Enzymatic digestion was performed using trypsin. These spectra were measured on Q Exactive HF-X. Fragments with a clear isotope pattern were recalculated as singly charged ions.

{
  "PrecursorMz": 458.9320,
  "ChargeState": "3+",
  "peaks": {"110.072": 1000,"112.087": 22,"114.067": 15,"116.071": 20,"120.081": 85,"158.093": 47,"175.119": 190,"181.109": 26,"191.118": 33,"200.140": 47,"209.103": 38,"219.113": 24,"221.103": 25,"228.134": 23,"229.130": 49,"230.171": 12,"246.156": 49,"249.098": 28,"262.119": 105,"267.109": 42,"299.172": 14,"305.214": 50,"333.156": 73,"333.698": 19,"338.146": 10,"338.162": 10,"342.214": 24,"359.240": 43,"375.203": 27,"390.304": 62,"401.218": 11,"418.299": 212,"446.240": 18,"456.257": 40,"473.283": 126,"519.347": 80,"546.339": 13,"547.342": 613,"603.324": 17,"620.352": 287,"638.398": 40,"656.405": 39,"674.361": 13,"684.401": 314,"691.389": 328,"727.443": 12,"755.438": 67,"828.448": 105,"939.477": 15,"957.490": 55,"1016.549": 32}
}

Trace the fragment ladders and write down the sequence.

The precursor's neutral mass is 1373.774 Da, given m/z 458.9320 and charge 3+.

y series, C-terminal residue first, counted from water plus a proton (19.018):
y1 175.119: +156.101 = R
y2 246.156: +71.037 = A
y3 359.240: +113.084 = L/I
y4 473.283: +114.043 = N
y5 620.352: +147.069 = F
y6 691.389: +71.037 = A
y7 828.448: +137.059 = H
y8 957.490: +129.042 = E
Subtract the last y ion from the whole peptide (MH+): 417.29 = L/I with the terminal +304.21

b ions: N-terminus first, starting mass one proton (1.007):
b1 418.299: +417.292 = L/I with the terminal +304.21
b2 547.342: +129.043 = E
b3 684.401: +137.059 = H
b4 755.438: +71.037 = A
b6 1016.549: +261.111 = tentatively F + N, order unknown
Remaining mass between the last b ion and MH+ - H2O: 340.22 = a gap that this step does not resolve

[TMTpro]-LEHAFNIAR, calculated mass 1373.774 Da, is the peptide that was matched. Caveat: nothing in these steps tells L from I.

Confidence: secure, 99%
Marked peaks:
175.119,y1
246.156,y2
359.240,y3
473.283,y4
620.352,y5
691.389,y6
828.448,y7
957.490,y8
418.299,b1
547.342,b2
684.401,b3
755.438,b4
1016.549,b6
158.093,y1-NH3
229.130,y2-NH3
342.214,y3-NH3
456.257,y4-NH3
603.324,y5-NH3
674.361,y6-NH3
939.477,y8-H2O
333.698,b3-H2O++
390.304,a1
519.347,a2
656.405,a3
727.443,a4
181.109,int. HA-CO
191.118,int. AF-CO
200.140,int. NI-CO
209.103,int. HA
219.113,int. AF
228.134,int. NI
249.098,int. EH-H2O
262.119,int. FN
267.109,int. EH
299.172,int. NIA
333.156,int. AFN
338.146,int. EHA
375.203,int. FNI
446.240,int. AFNI
110.072,imm. H
112.087,imm. R-NH3
120.081,imm. F
305.214,cleaved tag